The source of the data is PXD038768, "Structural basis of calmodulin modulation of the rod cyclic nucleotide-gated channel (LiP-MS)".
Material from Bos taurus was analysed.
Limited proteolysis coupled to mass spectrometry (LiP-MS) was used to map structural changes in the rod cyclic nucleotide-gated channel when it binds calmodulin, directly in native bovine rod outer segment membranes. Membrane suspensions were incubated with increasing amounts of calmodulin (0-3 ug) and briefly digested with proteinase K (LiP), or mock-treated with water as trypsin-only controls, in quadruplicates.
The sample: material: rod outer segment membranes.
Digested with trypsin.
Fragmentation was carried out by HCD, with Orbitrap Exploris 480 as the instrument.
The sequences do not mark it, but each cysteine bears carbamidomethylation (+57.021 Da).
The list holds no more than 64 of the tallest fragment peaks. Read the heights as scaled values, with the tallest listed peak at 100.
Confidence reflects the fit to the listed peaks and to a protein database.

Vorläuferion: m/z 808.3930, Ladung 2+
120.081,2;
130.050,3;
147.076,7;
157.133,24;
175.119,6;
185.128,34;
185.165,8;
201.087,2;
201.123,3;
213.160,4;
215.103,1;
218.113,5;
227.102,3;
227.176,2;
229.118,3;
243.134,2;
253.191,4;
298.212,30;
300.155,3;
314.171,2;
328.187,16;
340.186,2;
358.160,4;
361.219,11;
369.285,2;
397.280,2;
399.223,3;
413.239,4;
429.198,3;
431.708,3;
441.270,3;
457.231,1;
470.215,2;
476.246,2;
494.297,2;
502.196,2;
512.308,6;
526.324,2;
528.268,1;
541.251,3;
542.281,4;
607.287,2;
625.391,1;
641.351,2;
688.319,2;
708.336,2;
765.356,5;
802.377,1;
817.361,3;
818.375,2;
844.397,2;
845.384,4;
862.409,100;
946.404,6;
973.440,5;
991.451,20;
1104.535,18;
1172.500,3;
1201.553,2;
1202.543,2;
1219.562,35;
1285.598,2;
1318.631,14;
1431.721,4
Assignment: GGHFAAFEEPELLAQ
Reliability: 90%
PTMs: none; Calculated mass: 1614.7678 Da; Intensity explained: 9%; Bonds covered: 8 of 14; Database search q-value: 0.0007; Protein: Epoxide hydrolase 1 (EPHX1, A0A3Q1M9R4); Position in protein: 484-498; Taxon: Bos taurus; Termini: one end was not made by the enzyme; Stretches of unproven order: G1-A5, P10-E11
Marked peaks:
147.08,y1 +Q
218.11,y2 +A
470.22,b5
541.25,b6 +A
688.32,b7 +F
817.36,b8 +E
946.40,b9 +E
1172.50,b11 +PE
130.05,y1-NH3
201.09,y2-NH3
314.17,y3-NH3
120.08,immonium F